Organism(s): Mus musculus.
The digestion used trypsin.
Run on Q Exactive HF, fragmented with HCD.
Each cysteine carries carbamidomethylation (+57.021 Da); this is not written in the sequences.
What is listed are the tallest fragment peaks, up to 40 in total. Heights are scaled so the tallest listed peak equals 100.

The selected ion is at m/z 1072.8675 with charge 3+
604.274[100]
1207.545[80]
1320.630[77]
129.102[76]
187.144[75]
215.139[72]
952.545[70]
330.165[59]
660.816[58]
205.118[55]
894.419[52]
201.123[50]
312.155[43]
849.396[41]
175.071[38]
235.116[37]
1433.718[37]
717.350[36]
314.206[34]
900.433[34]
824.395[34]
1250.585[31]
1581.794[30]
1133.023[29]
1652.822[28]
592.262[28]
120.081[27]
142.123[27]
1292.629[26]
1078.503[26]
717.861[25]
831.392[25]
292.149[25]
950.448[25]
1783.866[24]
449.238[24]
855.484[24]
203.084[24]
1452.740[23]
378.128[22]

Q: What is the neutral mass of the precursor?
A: A neutral mass of 3215.581 Da follows from (m/z − 1.00728) × 3.

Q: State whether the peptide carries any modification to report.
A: No modifications to list.

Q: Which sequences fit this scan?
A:
- ITDFDKETQELLMAEEEKNPHLSILSSV (secure, 99%)

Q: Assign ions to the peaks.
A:
| m/z | ion |
|---|---|
| 205.118 | y2 |
| 292.149 | y3 |
| 855.484 | y8 |
| 952.545 | y9 |
| 1581.794 | y14 |
| 1652.822 | y15 |
| 1783.866 | y16 |
| 215.139 | b2 |
| 330.165 | b3 |
| 592.262 | b5 |
| 849.396 | b7 |
| 950.448 | b8 |
| 1078.503 | b9 |
| 1207.545 | b10 |
| 604.274 | b10^2 |
| 1320.630 | b11 |
| 660.816 | b11^2 |
| 1433.718 | b12 |
| 717.350 | b12^2 |
| 1133.023 | b19^2 |
| 312.155 | b3-H2O |
| 831.392 | b7-H2O |
| 187.144 | a2 |
| 1292.629 | a11 |
| 175.071 | int SS |
| 201.123 | int LS |
| 203.084 | int MA |
| 235.116 | int PH |
| 314.206 | int LSI |
| 378.128 | int DFD |
| 120.081 | imm(F) |